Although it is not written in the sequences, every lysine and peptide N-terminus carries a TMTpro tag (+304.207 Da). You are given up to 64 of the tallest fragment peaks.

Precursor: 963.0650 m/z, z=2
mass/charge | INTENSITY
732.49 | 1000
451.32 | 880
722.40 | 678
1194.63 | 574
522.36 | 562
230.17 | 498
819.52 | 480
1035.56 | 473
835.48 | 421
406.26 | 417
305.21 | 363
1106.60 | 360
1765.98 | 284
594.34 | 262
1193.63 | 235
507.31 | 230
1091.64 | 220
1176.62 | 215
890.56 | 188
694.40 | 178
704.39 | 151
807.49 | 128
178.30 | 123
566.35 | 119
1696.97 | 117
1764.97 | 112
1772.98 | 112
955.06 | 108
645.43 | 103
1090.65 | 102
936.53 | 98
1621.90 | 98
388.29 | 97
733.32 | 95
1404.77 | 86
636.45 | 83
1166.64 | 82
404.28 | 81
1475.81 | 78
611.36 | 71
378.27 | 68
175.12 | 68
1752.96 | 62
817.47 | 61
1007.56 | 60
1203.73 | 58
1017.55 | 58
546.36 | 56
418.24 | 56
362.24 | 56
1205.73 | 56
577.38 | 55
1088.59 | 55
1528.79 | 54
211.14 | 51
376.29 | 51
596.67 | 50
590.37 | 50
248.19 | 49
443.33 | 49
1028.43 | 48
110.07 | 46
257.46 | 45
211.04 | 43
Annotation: 451.32: y1+ +K, 522.36: y2+ +A, 732.49: y4+ +PL, 819.52: y5+ +S, 890.56: y6+ +A, 1090.65: y8+ +EA, 1203.73: y9+ +L, 406.26: b1+ +T, 507.31: b2+ +T, 594.34: b3+ +S, 722.40: b4+ +Q, 835.48: b5+ +L, 1035.56: b7+ +EA, 1106.60: b8+ +A, 1193.63: b9+ +S, 704.39: b4-H2O+, 817.47: b5-H2O+, 1017.55: b7-H2O+, 1088.59: b8-H2O+, 378.27: a1+, 566.35: a3+, 694.40: a4+, 807.49: a5+, 1007.56: a7+, 211.14: internal-PL, 305.21: whole tag
Top candidate: TTSQLEAASPLAK, very high, 99%
Molecular formula: C72[13C]14H147N17[15N]4O27
Calculated mass: 1924.1126 Da
Error: +1.5 ppm
Cleavages seen: 10 of 12
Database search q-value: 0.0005

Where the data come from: This sample is of Mus musculus origin. Experimental condition: strain: C57BL/6J; genotype: wild type; mixed in run: ages 6, 15, 24 and 30 months. Protein cleavage by trypsin. The mass spectrometer was Orbitrap Fusion Lumos.